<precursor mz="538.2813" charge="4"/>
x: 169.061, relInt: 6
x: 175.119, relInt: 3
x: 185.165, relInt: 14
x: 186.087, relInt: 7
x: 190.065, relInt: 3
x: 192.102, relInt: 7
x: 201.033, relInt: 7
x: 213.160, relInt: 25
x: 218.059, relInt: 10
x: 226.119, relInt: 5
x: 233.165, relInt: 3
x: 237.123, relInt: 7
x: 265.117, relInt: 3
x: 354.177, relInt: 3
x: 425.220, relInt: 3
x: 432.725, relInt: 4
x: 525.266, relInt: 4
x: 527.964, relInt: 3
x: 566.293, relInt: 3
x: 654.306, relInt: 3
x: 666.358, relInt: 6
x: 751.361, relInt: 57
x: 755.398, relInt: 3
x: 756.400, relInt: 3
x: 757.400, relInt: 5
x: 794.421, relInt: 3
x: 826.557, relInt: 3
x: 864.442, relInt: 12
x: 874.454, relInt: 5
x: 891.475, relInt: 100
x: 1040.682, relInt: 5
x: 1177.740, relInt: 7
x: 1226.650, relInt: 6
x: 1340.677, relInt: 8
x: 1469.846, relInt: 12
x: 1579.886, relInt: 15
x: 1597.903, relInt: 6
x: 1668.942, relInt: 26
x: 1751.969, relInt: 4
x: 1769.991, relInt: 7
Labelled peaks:
- y7, 826.557
- y9 +TI, 1040.682
- y10 +H, 1177.740
- y12 +YE, 1469.846
- y13 +Q, 1597.903
- y14 +A, 1668.942
- y15 +T, 1769.991
- b2 +GC[Carbamidomethyl], 218.059
- y13-H2O, 1579.886
- y15-H2O, 1751.969
- a2, 190.065
Match: GC[Carbamidomethyl]YTAQYEHTILLRPTVK
ID confidence: 90%
Elemental formula: C96H152N26O28S | Share of listed intensity explained: 23% | Bond coverage: 8 of 17 | From protein: Methionine aminopeptidase 2 (NEMVEDRAFT_v1g181577, A7RT23) | Residues: 389-406 | Species: Nematostella vectensis | Neutral mass: 2149.096 Da | Order not fixed by the main ion series: G1-C2, Y7-E8, T10-I11, L12-K18

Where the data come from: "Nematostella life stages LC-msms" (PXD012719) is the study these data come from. Origin (species): Nematostella vectensis. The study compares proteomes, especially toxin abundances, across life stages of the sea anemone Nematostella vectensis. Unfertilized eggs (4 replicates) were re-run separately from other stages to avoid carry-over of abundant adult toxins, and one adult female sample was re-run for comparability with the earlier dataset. Digestion protease: trypsin. Mass spectrometer used: Q Exactive. Charge deconvolution was applied to those fragments whose charge was readable.